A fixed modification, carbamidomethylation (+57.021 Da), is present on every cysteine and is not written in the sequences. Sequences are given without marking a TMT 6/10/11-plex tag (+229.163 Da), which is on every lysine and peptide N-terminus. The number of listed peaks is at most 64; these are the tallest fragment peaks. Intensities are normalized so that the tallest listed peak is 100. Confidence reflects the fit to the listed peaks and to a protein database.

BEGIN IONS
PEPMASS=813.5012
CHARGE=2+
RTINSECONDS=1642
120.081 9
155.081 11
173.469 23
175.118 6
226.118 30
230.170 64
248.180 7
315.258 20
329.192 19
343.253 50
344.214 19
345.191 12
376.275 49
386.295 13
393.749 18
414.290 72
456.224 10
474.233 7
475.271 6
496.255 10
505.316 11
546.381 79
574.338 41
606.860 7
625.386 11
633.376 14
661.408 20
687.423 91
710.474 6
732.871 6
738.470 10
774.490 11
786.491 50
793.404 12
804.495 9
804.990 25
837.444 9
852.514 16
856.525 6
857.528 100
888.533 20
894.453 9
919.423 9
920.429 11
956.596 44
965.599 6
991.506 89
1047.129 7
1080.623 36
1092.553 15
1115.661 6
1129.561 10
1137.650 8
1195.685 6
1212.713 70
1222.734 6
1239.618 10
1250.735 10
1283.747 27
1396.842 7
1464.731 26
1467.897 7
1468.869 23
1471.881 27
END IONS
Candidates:
- LAPNLNLDGIK (0.99)
PTMs: only the fixed ones
Chemical formula: C68[13C]8H130N16[15N]2O20
Calculated monoisotopic mass: 1624.9918 Da
Mass error: -2.4 ppm
Explained intensity: 45%
Cleavages seen: 10 of 10
Measured neutral mass: 1624.988 Da
Peak annotations:
546.381  y3
414.290  b2
1212.713  y9
230.170  cleaved tag
343.253  b1
376.275  y1
1080.623  b8
1283.747  y10
804.990  precursor-NH3++
661.408  y4
315.258  a1
888.533  y6
852.514  b6
633.376  y10-H2O++
386.295  a2
625.386  b4
774.490  y5
1250.735  b10
738.470  b5
804.495  precursor-H2O++
1137.650  b9
606.860  y9++
965.599  b7
1195.685  y9-NH3
1222.734  a10
1115.661  y8
710.474  a5

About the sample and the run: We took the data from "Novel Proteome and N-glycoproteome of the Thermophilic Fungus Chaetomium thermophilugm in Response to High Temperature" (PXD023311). The sample was obtained from Thermochaetoides thermophila. Recorded for this sample: strain: CGMCC 3.17990; material: mycelium; medium: CCM medium; time: 3 days growth; temperature: 30, 50 and 55 °C mixed in one TMT set; fraction: 16. Digest: trypsin. Which instrument and fragmentation? Q Exactive Plus and HCD.